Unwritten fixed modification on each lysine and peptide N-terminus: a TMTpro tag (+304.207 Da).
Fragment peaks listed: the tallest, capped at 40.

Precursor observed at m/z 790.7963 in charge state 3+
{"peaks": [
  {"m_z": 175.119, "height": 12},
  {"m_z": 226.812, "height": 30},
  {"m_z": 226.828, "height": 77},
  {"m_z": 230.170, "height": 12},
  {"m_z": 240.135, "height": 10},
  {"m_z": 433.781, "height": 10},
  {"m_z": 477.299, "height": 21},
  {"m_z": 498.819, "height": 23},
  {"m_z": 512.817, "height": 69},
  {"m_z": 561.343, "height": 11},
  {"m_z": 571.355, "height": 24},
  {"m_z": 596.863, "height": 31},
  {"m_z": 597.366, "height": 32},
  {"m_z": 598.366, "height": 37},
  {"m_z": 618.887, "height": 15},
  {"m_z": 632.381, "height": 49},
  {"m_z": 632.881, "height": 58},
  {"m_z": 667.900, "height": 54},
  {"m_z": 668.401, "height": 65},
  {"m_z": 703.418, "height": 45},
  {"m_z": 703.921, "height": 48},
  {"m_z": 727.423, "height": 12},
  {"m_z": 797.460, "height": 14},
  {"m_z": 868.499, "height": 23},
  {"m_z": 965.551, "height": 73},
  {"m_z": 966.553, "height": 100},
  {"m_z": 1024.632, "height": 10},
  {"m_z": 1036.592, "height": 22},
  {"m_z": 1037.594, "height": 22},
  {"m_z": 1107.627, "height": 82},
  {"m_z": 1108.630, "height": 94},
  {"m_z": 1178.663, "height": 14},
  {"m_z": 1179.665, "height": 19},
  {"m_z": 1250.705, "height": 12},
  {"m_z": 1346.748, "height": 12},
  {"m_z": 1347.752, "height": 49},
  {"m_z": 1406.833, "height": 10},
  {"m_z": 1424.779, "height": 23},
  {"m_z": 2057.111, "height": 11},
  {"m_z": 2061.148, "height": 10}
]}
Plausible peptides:
* KESAPAAAAPAAQPALAAR	99%
Modified residues: only the fixed ones; Molecular formula: C92[13C]14H178N26[15N]4O30; Calculated monoisotopic mass: 2369.3676 Da; Precursor mass error: -0.2 ppm; Bonds covered: 12 of 18; Measured neutral mass: 2369.367 Da; Specificity: one end was not made by the enzyme; Stretches of unproven order: K1-E2, A12-Q13, P14-A18
What each peak is: 1108.630 is y12+i, 1107.627 is y12, 965.551 is y10, 512.817 is b4²⁺, 668.401 is b8²⁺+i, 632.881 is b7²⁺+i, 667.900 is b8²⁺, 632.381 is b7²⁺, 703.921 is b9²⁺+i, 703.418 is b9²⁺, 598.366 is y6, 597.366 is b6²⁺+i, 596.863 is b6²⁺, 868.499 is y9, 1037.594 is y11+i, 1036.592 is y11, 477.299 is b3²⁺, 1179.665 is y13+i, 1178.663 is y13, 797.460 is y8, 1346.748 is y15, 175.119 is y1, 561.343 is b5²⁺, 1024.632 is b4, 240.135 is internal APA, 433.781 is b2²⁺

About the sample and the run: Protein cleavage by trypsin. The peptides were measured on Orbitrap Fusion Lumos.